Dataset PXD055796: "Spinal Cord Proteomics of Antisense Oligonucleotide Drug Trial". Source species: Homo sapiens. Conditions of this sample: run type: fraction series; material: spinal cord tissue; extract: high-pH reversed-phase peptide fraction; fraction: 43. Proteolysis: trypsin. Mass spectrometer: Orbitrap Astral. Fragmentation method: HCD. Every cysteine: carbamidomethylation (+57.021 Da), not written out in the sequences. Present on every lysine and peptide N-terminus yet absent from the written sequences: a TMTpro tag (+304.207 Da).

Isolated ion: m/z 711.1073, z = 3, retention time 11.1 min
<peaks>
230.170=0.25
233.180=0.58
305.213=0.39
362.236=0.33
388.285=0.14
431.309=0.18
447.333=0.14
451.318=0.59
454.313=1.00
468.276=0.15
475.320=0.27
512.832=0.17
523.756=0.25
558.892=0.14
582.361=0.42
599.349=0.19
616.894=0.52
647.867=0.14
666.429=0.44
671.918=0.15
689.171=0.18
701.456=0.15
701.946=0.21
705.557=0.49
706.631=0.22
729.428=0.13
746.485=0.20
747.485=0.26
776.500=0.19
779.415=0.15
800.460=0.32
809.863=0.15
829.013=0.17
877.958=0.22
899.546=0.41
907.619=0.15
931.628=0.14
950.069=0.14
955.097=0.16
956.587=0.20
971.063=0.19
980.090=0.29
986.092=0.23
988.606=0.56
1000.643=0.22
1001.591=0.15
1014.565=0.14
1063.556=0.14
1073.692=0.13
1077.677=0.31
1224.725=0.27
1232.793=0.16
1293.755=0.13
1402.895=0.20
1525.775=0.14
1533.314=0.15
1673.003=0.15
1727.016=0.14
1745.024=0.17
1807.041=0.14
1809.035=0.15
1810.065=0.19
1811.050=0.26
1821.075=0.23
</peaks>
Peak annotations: whole tag at 305.213 | b(1) at 362.236 | a(2) at 447.333 | y(1) at 451.318 | b(3)^2+ at 454.313 | b(2) at 475.320 | y(2) at 582.361 | b(6)^2+ at 616.894 | b(7)^2+ at 666.429 | b(8)^2+ at 701.946 | y(3) at 729.428 | y(4) at 800.460 | y(9)^2+ at 829.013 | y(5) at 899.546 | b(3) at 907.619 | y(6) at 1014.565 | b(6) at 1232.793 | b(8) at 1402.895
First choice: GLKPLDVAFMK (99%)
Modified residues: only the fixed ones
Formula: C81[13C]21H170N16[15N]6O23S
Monoisotopic mass: 2130.3057 Da
Precursor mass error: -2.6 ppm
Cleavages seen: 9 of 10
Neutral mass: 2130.300 Da
Peptide ends: one end was not made by the enzyme
Order not fixed by the main ion series: P4-L5